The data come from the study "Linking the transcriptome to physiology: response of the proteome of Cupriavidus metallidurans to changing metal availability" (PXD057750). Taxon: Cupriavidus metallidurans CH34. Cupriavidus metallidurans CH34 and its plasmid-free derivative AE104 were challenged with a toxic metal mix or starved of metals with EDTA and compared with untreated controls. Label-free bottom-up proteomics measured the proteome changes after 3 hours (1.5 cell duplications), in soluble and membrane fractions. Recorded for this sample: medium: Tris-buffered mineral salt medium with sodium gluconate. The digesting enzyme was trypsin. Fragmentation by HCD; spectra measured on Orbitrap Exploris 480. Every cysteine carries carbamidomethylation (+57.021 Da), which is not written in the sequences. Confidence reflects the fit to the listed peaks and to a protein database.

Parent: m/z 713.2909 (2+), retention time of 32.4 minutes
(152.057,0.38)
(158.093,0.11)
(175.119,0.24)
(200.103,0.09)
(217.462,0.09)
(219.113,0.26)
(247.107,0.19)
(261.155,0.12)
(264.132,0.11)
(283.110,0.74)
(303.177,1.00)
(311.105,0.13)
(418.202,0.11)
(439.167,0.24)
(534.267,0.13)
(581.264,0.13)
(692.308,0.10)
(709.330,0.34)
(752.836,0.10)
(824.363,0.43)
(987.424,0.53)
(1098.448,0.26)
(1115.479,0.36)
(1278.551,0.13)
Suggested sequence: M[Oxidation]YQYDQYDQR
Estimated probability: 99%
Mass error: +0.4 ppm
Bonds covered: 9 of 9
Protein: Sulfite reductase, beta subunit (Hemoprotein with two 4Fe-4S domains) (cysI, Q1LJI7)
Protein's organism: Cupriavidus metallidurans
Order not shown by the fragments: none
Annotation:
y2 303.177
a2 283.110
y7 987.424
y6 824.363
y8 1115.479
y5 709.330
y8-NH3 1098.448
b3 439.167
y1 175.119
b2-CH4SO 247.107
y9 1278.551
y4 581.264
b2 311.105
y3 418.202
y1-NH3 158.093
y5-NH3 692.308